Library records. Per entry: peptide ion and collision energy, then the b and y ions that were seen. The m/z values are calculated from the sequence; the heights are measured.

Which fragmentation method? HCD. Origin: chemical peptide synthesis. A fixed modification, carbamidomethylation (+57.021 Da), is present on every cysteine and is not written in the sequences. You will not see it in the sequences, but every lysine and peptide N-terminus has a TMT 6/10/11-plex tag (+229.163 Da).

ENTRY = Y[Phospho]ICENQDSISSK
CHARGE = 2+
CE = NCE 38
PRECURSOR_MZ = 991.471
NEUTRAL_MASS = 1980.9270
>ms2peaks
[473.200]=100 b1+
[550.340]=86 y3+
[376.276]=73 y1+
[750.456]=70 y5+
[463.308]=53 y2+
[586.284]=39 b2+
[1232.486]=35 b7+
[746.315]=28 b3+
[875.357]=28 b4+
[989.400]=24 b5+
[865.483]=23 y6+
[993.541]=17 y7+
[1107.584]=17 y8+
[663.424]=16 y4+
[1117.459]=16 b6+
[1396.658]=15 y10+
[1236.627]=12 y9+
//

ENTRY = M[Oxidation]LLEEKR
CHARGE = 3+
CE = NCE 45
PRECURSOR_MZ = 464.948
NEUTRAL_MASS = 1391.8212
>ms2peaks
[175.119]=100 y1+
[266.692]=70 y2++
[331.213]=23 y3++
[377.206]=20 b1+
[508.819]=17 y6++
[452.277]=15 y5++
[490.290]=11 b2+
[395.735]=8 y4++
[903.546]=7 y5+
[790.462]=5 y4+
//

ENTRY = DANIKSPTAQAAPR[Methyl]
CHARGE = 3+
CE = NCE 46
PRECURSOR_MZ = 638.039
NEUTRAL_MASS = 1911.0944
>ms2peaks
[530.277]=100 b3+
[345.197]=80 b1+
[643.361]=57 b4+
[189.135]=47 y1+
[500.813]=47 b5++
[544.329]=45 b6++
[416.234]=40 b2+
[286.187]=28 y2+
[825.458]=27 y8+
[678.898]=26 b9++
[912.490]=24 y9+
[742.927]=22 b10++
[428.262]=15 y4+
[357.224]=12 y3+
[627.357]=12 y6+
[728.405]=7 y7+
[556.320]=6 y5+
[635.377]=6 y10++
[784.460]=5 y13++
[778.446]=4 b11++
[592.856]=3 b7++
[1000.619]=2 b5+
[314.182]=1 y6++
[413.233]=1 y8++
//

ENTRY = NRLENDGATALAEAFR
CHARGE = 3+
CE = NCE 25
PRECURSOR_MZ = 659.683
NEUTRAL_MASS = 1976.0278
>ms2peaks
[486.259]=100 b6++
[1006.532]=39 y10+
[792.913]=29 b13++
[636.331]=21 b10++
[692.873]=16 b11++
[393.224]=15 y3+
[593.304]=14 y5+
[828.431]=14 b14++
[600.812]=12 b9++
[706.388]=11 y6+
[728.391]=11 b12++
[175.119]=10 y1+
[550.288]=8 b8++
[777.425]=8 y7+
[878.473]=8 y8+
[371.724]=7 b4++
[901.965]=7 b15++
[522.267]=5 y4+
[949.510]=3 y9+
[428.746]=2 b5++
[1235.601]=2 y12+
[250.661]=1 b2++
[322.187]=1 y2+
//

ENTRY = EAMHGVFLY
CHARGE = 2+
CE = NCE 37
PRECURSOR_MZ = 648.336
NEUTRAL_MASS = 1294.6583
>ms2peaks
[378.189]=100 b5++
[349.678]=33 b4++
[561.290]=30 b3+
[427.723]=28 b6++
[755.371]=12 b5+
[430.250]=7 b2+
[501.257]=6 b7++
[698.349]=6 b4+
[854.439]=5 b6+
[182.081]=2 y1+
[295.165]=2 y2+
[359.213]=2 b1+
[1001.508]=1 b7+
//

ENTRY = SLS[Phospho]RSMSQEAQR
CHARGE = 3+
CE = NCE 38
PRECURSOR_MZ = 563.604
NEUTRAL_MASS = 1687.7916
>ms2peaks
[718.348]=100 y6+
[175.119]=79 y1+
[374.215]=43 y3+
[503.257]=28 y4+
[631.316]=22 y5+
[936.420]=13 y8+
[317.202]=11 b1+
[303.178]=8 y2+
[430.286]=8 b2+
[849.388]=8 y7+
[546.764]=7 y9++
[316.162]=2 y5++
[658.299]=2 b9++
[359.678]=1 y6++
//

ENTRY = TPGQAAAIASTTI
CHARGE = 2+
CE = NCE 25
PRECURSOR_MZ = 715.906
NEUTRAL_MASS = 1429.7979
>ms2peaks
[826.462]=100 b7+
[939.546]=69 b8+
[1010.583]=66 b9+
[233.150]=46 y2+
[755.425]=23 b6+
[1097.615]=23 b10+
[331.218]=17 b1+
[684.388]=17 b5+
[421.229]=14 y4+
[334.197]=11 y3+
[492.266]=11 y5+
[605.350]=9 y6+
[613.351]=9 b4+
[1198.663]=6 b11+
//

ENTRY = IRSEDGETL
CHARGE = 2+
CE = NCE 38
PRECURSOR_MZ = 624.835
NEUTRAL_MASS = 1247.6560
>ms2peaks
[415.732]=100 b5++
[508.764]=56 b7++
[233.150]=28 y2+
[559.288]=28 b8++
[1016.521]=16 b7+
[358.219]=14 b4++
[132.102]=13 y1+
[830.457]=10 b5+
[444.243]=9 b6++
[887.478]=5 b6+
[343.254]=3 b1+
[906.416]=3 y8+
[1117.569]=3 b8+
[499.355]=2 b2+
[715.430]=2 b4+
//

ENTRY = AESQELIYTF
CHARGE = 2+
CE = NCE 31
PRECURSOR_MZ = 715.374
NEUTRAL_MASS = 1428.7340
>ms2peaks
[887.467]=100 b6+
[774.383]=78 b5+
[1000.551]=66 b7+
[267.134]=17 y2+
[166.086]=11 y1+
[645.341]=11 b4+
[1163.615]=9 b8+
[430.250]=4 b2+
[430.197]=2 y3+
[517.282]=2 b3+
//

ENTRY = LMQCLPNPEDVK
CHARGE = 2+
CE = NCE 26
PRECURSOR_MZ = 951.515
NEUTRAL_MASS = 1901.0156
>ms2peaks
[1027.562]=100 y7+
[875.468]=83 b5+
[475.344]=74 y2+
[1427.686]=55 b10+
[376.276]=48 y1+
[816.466]=33 y5+
[343.254]=32 b1+
[762.384]=32 b4+
[1086.564]=28 b7+
[474.295]=20 b2+
[1300.677]=18 y9+
[602.353]=17 b3+
[590.371]=16 y3+
[1140.646]=14 y8+
[1526.754]=13 b11+
[1559.776]=12 y11+
[930.509]=11 y6+
[1312.659]=10 b9+
[972.521]=8 b6+
//

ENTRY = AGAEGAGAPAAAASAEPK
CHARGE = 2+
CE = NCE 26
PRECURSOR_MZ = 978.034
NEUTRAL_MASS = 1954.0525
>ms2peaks
[473.328]=100 y2+
[814.426]=64 b8+
[1141.641]=33 y10+
[1482.739]=21 b16+
[558.308]=20 b4+
[686.367]=15 b6+
[602.371]=13 y3+
[760.440]=12 y5+
[743.389]=10 b7+
[831.477]=9 y6+
[902.514]=9 y7+
[429.266]=7 b3+
[982.516]=7 b10+
[1053.553]=7 b11+
[1195.627]=7 b13+
[301.207]=6 b1+
[973.552]=6 y8+
[1124.590]=6 b12+
[1269.700]=6 y12+
[673.408]=5 y4+
[827.934]=5 y17++
[615.330]=4 b5+
[1353.696]=4 b15+
[1397.759]=4 y14+
[358.229]=3 b2+
[376.276]=3 y1+
[1212.679]=3 y11+
[571.324]=2 y10++
[1282.659]=2 b14+
[1340.737]=2 y13+
//

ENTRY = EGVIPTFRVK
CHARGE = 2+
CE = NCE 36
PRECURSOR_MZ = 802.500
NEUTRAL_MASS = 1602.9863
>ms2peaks
[976.614]=100 y6+
[515.303]=87 b3+
[628.387]=68 b4+
[1245.788]=46 y9+
[376.276]=42 y1+
[359.213]=35 b1+
[1089.698]=32 y7+
[416.234]=31 b2+
[565.332]=22 b8++
[623.398]=21 y9++
[475.344]=9 y2+
[488.811]=9 y6++
[1188.767]=7 y8+
[614.866]=6 b9++
[725.440]=6 b5+
[545.353]=5 y7++
[778.514]=5 y4+
[631.445]=3 y3+
[879.561]=3 y5+
[973.556]=3 b7+
[1129.657]=3 b8+
//

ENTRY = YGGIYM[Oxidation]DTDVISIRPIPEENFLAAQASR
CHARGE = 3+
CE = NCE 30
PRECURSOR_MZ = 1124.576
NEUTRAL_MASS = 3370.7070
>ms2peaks
[1056.084]=100 y19++
[1164.121]=67 y21++
[1261.561]=33 b9+
[393.234]=17 b1+
[620.361]=17 b4+
[915.469]=17 b14++
[1045.486]=17 b7+
[1332.654]=17 y12+
[1542.791]=17 y14+
//